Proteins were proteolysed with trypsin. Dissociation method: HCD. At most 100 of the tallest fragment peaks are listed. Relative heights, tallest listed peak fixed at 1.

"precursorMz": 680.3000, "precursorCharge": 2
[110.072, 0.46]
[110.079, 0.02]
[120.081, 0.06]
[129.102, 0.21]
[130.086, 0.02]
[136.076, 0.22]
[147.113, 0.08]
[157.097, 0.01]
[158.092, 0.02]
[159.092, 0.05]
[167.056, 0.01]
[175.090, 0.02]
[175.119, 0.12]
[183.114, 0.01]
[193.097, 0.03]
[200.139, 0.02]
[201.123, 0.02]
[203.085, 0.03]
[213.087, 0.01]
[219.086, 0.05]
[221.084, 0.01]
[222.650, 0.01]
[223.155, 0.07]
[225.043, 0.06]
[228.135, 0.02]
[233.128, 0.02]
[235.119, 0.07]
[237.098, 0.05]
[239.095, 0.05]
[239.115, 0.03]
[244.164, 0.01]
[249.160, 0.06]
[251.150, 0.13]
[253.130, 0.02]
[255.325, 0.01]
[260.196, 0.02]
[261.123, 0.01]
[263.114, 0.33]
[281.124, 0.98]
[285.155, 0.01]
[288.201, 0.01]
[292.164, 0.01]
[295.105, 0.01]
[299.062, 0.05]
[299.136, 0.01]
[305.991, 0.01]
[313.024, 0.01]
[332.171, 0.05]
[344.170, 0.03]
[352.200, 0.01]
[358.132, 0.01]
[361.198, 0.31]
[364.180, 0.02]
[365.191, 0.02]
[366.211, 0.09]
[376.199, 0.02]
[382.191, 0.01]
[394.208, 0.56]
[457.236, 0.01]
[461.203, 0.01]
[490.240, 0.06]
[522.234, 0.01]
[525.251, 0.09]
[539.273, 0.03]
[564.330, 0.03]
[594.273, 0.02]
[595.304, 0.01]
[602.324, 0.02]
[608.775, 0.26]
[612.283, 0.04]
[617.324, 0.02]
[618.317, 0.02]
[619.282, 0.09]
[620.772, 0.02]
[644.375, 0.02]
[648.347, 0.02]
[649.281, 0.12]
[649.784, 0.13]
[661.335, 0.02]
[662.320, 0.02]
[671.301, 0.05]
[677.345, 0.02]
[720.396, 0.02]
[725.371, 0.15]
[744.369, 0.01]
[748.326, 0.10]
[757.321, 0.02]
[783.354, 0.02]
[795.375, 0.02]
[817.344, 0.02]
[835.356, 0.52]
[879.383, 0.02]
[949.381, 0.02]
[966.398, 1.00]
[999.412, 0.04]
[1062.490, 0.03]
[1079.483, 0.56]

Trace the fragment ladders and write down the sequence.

The neutral mass of the precursor (m/z 680.3000, 2+) is 1358.585 Da.

y series, reading in from the C-terminus, initial value water plus a proton (19.018):
y1 175.119: +156.101 = R
y2 361.198: +186.079 = W
y3 490.240: +129.042 = E
y4 619.282: +129.042 = E
y5 748.326: +129.044 = E
y6 835.356: +87.030 = S
y7 966.398: +131.042 = M
y8 1079.483: +113.085 = L/I
Remaining mass between the last y ion and MH+: 280.11 = residues not identified by this step

b series from the N-terminal end, starting value H+ (1.007):
b? 281.124: +280.117 = residues not identified by this step
b? 394.208: +113.084 = L/I
b? 525.251: +131.043 = M
b? 612.283: +87.032 = S
b? 999.412: +387.129 = residues not identified by this step
Gap between the last b ion and the whole peptide (MH+, less water): 342.17 = tentatively R + W, order unknown

What the steps support is {280.117}LMSEEEWR; they leave the rest open. L is written for L/I.

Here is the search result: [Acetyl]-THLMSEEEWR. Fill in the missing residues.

[Acetyl]-TH accounts for the 280.117 gap (calc. 280.117).
The whole peptide comes to 1358.593 Da, against 1358.585 measured.

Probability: 0.99
Labelled peaks: y1 +R = 175.119; y2 +W = 361.198; y3 +E = 490.240; y4 +E = 619.282; y5 +E = 748.326; y6 +S = 835.356; y7 +M = 966.398; y8 +L = 1079.483; y9²⁺ +H = 608.775; b2 +[Acetyl]-TH = 281.124; b3 +L = 394.208; b4 +M = 525.251; b5 +S = 612.283; b8 +EEE = 999.412; y1-NH3 = 158.092; y2-NH3 = 344.170; y6-H2O = 817.344; b2-H2O = 263.114; b3-H2O = 376.199; b5-H2O = 594.273; a2 = 253.130; a3 = 366.211; p-H2O²⁺ = 671.301; internal HL-CO = 223.155; internal HL = 251.150; internal HLM = 382.191; internal LMSE = 461.203; immonium H = 110.072; immonium W = 159.092